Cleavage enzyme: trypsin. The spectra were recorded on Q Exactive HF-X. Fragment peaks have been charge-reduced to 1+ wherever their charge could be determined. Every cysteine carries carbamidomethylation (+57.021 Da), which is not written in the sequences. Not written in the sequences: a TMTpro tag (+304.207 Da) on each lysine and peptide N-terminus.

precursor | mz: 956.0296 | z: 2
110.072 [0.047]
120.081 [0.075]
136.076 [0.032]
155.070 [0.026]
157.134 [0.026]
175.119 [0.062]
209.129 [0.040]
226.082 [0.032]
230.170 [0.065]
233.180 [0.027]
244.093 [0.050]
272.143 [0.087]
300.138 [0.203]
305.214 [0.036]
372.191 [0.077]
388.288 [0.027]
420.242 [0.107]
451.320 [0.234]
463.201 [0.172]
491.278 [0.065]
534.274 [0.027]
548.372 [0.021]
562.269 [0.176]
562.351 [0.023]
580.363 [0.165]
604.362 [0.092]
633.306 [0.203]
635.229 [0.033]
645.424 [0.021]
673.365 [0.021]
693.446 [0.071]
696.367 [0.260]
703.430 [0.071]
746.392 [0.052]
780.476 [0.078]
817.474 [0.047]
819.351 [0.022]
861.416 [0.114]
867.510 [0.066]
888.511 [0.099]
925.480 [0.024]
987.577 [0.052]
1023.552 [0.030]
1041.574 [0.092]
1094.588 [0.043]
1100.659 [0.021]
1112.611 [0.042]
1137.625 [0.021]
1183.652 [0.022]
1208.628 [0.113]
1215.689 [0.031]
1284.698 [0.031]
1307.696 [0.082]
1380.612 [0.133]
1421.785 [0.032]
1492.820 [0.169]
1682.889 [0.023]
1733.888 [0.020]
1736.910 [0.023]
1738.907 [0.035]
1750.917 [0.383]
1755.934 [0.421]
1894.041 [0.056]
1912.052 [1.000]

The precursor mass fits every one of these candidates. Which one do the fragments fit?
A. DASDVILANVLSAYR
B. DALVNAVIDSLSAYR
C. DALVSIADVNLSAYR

Option B. Series b and y, matched ions: 4 for A, 15 for B and 8 for C.

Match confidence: firm, 99%
Annotated peaks: 136.076 -> imm(Y); 175.119 -> y1; 305.214 -> cleaved tag; 420.242 -> b1; 491.278 -> b2; 604.362 -> b3; 696.367 -> y6; 703.430 -> b4; 817.474 -> b5; 888.511 -> b6; 987.577 -> b7; 1023.552 -> y9; 1094.588 -> y10; 1100.659 -> b8; 1208.628 -> y11; 1215.689 -> b9; 1307.696 -> y12